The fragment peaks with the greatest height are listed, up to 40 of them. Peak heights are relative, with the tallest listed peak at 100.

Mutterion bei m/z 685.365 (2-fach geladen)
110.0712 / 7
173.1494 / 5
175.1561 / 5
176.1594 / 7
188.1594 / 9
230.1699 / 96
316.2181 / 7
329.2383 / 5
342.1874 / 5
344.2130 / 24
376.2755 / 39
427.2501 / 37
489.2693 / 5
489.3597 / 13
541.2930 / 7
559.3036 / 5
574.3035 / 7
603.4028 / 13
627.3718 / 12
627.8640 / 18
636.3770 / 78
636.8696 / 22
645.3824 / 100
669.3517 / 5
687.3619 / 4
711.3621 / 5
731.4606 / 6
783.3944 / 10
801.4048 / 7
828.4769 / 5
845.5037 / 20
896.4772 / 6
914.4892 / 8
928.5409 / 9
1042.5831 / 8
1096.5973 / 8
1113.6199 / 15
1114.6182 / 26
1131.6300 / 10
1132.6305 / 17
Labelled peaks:
y1+ +K[+229.1629]: 376.2755
y2+ +L: 489.3597
y3+ +N: 603.4028
y4+ +Q: 731.4606
y5+ +N: 845.5037
b1+ +[+229.1629]-N: 344.2130
y5-NH3+: 828.4769
y6-H3PO4+: 928.5409
b2-H3PO4+: 427.2501
b3-H3PO4+: 541.2930
b4-H3PO4+: 669.3517
b5-H3PO4+: 783.3944
b6-H3PO4+: 896.4772
a1+: 316.2181
precursor-H3PO4++: 636.3770
whole tag: 230.1699
First choice: [+229.1629]-NT[+79.9663]NQNLK[+229.1629]
Conf.: confident, 99%
Modifications: a TMT 6/10/11-plex tag on the N-terminus, phosphorylation on T2 and a TMT 6/10/11-plex tag on K7 | Cleavages seen: 6 of 6

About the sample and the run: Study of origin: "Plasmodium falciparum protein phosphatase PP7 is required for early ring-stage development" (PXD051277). Sample species: Plasmodium falciparum 3D7. Sample details: strain: 3D7 DiCre PP7-HA:loxP; material: schizonts (saponin-lysed parasite pellet); medium: RPMI 1640 with Albumax II in human erythrocytes; extract: SMOAC phosphopeptide enrichment, basic reversed-phase fractionation; tmt channels: vehicle (DMSO) vs rapamycin-induced PP7 disruption, 5 each; fraction: fraction 4. The proteins underwent trypsin digestion. Spectra from Orbitrap Eclipse, fragmentation method HCD.